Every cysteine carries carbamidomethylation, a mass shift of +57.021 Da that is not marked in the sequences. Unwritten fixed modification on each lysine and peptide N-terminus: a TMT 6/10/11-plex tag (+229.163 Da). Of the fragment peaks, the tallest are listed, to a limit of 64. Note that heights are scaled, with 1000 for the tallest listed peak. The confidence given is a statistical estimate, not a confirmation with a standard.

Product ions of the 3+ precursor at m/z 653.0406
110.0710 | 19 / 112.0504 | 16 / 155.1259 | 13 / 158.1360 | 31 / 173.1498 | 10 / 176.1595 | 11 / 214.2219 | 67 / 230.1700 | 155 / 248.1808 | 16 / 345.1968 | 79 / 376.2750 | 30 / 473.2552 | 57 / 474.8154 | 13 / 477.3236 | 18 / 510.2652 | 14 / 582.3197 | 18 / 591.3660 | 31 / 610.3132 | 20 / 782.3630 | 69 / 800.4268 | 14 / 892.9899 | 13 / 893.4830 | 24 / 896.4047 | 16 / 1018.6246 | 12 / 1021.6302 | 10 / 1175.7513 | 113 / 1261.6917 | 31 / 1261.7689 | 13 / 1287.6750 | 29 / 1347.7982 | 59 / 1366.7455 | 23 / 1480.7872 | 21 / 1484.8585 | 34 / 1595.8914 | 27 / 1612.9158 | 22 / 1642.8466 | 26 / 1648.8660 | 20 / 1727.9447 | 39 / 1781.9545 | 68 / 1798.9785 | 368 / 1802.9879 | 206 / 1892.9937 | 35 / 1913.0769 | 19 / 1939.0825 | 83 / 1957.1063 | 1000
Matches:
1. DQHGDNLKNTK: 0.99
Modified residues: only the fixed ones; Elemental formula: C75[13C]12H144N21[15N]3O26; Matched intensity: 60%; Bonds covered: 9 of 10; From protein: Keratin, type II cytoskeletal 4 (KRT4, P19013); Species: Homo sapiens; Measured neutral mass: 1956.100 Da; Termini: one end was not made by the enzyme
Fragment assignments:
1957.1063	parent
230.1700	intact tag
1175.7513	y(6)
345.1968	b(1)
782.3630	b(5)
1347.7982	y(8)
473.2552	b(2)
1484.8585	y(9)
591.3660	y(3)
376.2750	y(1)
1595.8914	y(10)-NH3
1366.7455	b(8)
1612.9158	y(10)
1480.7872	b(9)
610.3132	b(3)
110.0710	imm H
582.3197	a(3)
477.3236	y(2)
896.4047	b(6)
474.8154	y(4)++

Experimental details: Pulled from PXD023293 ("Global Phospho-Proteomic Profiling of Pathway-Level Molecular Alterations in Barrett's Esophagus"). The sample was sourced from Homo sapiens. Sample details: material: esophageal biopsy; multiplexed: Barrett's esophagus, paired adjacent normal and non-Barrett's control biopsies. For digestion, trypsin was used. MS instrument: Q Exactive HF-X. Processing: isotope clusters collapsed and converted to charge 1; other peaks left as measured.